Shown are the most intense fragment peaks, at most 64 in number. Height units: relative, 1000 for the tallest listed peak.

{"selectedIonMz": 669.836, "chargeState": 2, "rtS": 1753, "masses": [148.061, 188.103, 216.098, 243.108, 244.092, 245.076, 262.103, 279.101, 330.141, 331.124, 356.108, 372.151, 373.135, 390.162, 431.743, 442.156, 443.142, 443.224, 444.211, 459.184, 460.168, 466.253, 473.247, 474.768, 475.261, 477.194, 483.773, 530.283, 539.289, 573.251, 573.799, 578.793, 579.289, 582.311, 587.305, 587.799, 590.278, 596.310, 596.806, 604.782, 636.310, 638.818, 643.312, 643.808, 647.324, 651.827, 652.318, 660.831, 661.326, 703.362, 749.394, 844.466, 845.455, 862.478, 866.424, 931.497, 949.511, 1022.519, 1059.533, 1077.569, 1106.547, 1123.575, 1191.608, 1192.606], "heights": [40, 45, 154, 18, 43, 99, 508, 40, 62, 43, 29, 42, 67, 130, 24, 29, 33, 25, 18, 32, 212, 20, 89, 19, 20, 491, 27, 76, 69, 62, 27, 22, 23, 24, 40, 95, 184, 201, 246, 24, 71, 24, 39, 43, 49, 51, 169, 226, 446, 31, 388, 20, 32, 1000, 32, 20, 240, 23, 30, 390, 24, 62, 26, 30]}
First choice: NTTRYLLSQNE (confidence 99%)
Monoisotopic mass: 1337.6575 Da
Share of listed intensity explained: 89%
Backbone bonds with an ion: 9 of 10
Residues the ladder does not order: N1-T2
Fragment matches: 148.061 [y1] | 188.103 [a2] | 216.098 [b2] | 243.108 [internal-QN] | 244.092 [y2-H2O] | 245.076 [y2-NH3] | 262.103 [y2] | 330.141 [internal-SQN] | 372.151 [y3-H2O] | 373.135 [y3-NH3] | 390.162 [y3] | 431.743 [b7(2+)] | 443.224 [internal-LSQN] | 459.184 [y4-H2O] | 460.168 [y4-NH3] | 466.253 [b8-H2O(2+)] | 473.247 [b4] | 475.261 [b8(2+)] | 477.194 [y4] | 530.283 [b9-H2O(2+)] | 539.289 [b9(2+)] | 573.251 [y5-NH3] | 587.305 [b10-H2O(2+)] | 587.799 [b10-NH3(2+)] | 590.278 [y5] | 596.310 [b10(2+)] | 596.806 [b10(2+) 13C] | 636.310 [b5] | 660.831 [precursor-H2O(2+)] | 661.326 [precursor-NH3(2+)] | 703.362 [y6] | 749.394 [b6] | 844.466 [b7-H2O] | 845.455 [b7-NH3] | 862.478 [b7] | 866.424 [y7] | 931.497 [b8-H2O] | 949.511 [b8] | 1022.519 [y8] | 1077.569 [b9] | 1106.547 [y9-NH3] | 1123.575 [y9] | 1191.608 [b10] | 1192.606 [b10 13C]

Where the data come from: MS2 fragmentation method: HCD. Source: synthetic peptides.